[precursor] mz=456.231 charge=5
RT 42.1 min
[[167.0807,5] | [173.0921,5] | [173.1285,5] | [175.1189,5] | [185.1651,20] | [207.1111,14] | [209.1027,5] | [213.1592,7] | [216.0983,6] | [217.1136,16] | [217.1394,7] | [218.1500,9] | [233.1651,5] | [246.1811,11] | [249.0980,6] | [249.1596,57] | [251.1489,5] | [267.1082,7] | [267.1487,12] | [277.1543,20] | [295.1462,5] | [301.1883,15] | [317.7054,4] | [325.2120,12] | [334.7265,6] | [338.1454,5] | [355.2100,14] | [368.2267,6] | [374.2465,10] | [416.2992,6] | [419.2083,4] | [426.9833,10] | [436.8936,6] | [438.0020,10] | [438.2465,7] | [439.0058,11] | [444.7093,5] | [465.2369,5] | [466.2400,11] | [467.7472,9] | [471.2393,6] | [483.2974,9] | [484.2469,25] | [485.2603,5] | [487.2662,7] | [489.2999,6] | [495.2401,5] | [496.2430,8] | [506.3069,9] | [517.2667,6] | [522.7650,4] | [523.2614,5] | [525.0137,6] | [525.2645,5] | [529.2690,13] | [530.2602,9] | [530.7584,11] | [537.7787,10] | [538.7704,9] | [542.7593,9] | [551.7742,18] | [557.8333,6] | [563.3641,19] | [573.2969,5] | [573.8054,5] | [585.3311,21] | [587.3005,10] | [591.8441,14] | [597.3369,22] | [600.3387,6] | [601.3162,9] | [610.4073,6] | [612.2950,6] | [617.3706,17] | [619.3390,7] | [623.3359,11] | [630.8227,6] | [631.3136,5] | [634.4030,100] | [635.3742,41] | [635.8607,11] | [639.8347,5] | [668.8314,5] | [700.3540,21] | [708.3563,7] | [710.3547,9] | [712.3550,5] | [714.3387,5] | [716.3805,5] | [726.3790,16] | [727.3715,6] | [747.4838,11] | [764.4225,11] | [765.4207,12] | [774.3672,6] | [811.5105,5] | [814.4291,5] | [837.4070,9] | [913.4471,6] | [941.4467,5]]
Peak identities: y2 = 218.1500, y3 = 355.2100, y5 = 597.3369, y6 = 726.3790, y8²⁺ = 471.2393, y10²⁺ = 601.3162, b10²⁺ = 612.2950, b11²⁺ = 668.8314, b12²⁺ = 712.3550, y4-H2O = 466.2400, y7-NH3 = 837.4070, y7-NH3²⁺ = 419.2083, a2 = 207.1111
Best candidate: YANERDKAQFLSQELEHAK (firm, 99%)
Formula: C99H153N29O33
Calculated mass: 2276.1186 Da
Explained intensity: 12%
Backbone bonds with an ion: 8 of 18
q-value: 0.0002
Protein match: Filamin A-interacting protein 1-like (Filip1l, Q6P6L0)
Organism: Mus musculus
Residues whose order the peaks leave open: Y1-Q9, L15-E16, A18-K19

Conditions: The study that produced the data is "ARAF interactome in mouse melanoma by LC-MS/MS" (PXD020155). Source species: Mus musculus. Recorded for this sample: strain: NRAS-mutated mouse melanoma cells; material: cultured melanoma cells; medium: HAM F-12 with 10% fetal bovine serum; extract: anti-ARAF immunoprecipitation, on-bead tryptic digest. The digesting enzyme was trypsin. Recorded with HCD fragmentation (instrument: Q Exactive HF-X).